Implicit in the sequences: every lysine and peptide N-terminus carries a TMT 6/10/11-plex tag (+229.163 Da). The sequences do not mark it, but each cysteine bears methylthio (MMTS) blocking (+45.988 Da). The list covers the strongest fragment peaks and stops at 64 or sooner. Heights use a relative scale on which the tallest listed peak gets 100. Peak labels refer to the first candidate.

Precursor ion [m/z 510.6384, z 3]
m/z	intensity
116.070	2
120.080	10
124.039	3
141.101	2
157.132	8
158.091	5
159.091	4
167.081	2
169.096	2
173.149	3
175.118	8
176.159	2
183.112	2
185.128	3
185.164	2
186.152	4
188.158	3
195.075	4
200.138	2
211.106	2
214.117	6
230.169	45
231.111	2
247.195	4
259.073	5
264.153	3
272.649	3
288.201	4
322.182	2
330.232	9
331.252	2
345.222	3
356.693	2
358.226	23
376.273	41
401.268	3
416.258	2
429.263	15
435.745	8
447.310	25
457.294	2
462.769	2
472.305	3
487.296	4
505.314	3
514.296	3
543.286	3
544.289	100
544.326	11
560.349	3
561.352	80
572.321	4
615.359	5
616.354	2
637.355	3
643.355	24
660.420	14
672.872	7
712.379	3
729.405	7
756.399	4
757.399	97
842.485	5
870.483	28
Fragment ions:
mz,ion
376.27,y(1) +K
447.31,y(2) +A
561.35,y(3) +N
660.42,y(4) +V
358.23,b(1) +Q
429.26,b(2) +A
544.29,b(3) +D
643.36,b(4) +V
757.40,b(5) +N
870.48,b(6) +L
544.33,y(3)-NH3
330.23,a(1)
401.27,a(2)
615.36,a(4)
729.41,a(5)
842.49,a(6)
214.12,internal VN
230.17,tag ion
Putative peptide: QADVNLVNAK (very high)
Mods: only the fixed ones; Formula: C61[13C]8H118N16[15N]2O20; Precursor mass error: -2.9 ppm; Intensity explained: 77%; Bond coverage: 9 of 9; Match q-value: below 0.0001; Measured neutral mass: 1528.893 Da

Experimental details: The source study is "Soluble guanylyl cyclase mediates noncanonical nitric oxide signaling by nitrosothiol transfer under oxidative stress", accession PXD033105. Organisms in this study: Mus musculus and Rattus norvegicus. Proteins were proteolysed with trypsin. Mass spectrometer used: Q Exactive HF.